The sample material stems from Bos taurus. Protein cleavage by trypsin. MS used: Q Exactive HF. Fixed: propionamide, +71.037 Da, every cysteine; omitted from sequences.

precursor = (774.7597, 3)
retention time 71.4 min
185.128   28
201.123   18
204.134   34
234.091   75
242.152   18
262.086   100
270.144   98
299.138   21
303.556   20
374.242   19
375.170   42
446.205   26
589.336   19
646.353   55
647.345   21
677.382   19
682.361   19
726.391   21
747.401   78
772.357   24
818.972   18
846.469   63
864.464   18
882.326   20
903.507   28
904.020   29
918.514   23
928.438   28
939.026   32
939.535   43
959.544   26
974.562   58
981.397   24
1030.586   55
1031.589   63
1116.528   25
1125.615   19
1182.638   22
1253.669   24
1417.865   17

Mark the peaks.
185.13 = internal-LA, 201.12 = internal-VT, 204.13 = y2, 234.09 = a2, 242.15 = internal-LQ, 262.09 = b2, 374.24 = y4, 375.17 = b3, 446.21 = b4, 589.34 = y7, 646.35 = y8, 682.36 = b13++, 747.40 = y9, 846.47 = y10, 903.51 = y19++, 939.03 = y20++, 939.54 = y20++ 13C, 959.54 = y11, 974.56 = y21++, 1030.59 = y12, 1031.59 = y12 13C

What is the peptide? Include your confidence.
SCLAAGLLQHQVAIVTGGGTGIGK (99%)

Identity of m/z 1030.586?
Identity of m/z 1030.586: y12 - the last 12 residues (AIVTGGGTGIGK), charge 1+.

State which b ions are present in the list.
b2, b3, b4 and b13.

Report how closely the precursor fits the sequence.
Calculated m/z: 774.7581; error: +2.0 ppm.

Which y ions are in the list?
y2, y4, y7, y8, y9, y10, y11, y12, y19, y20 and y21.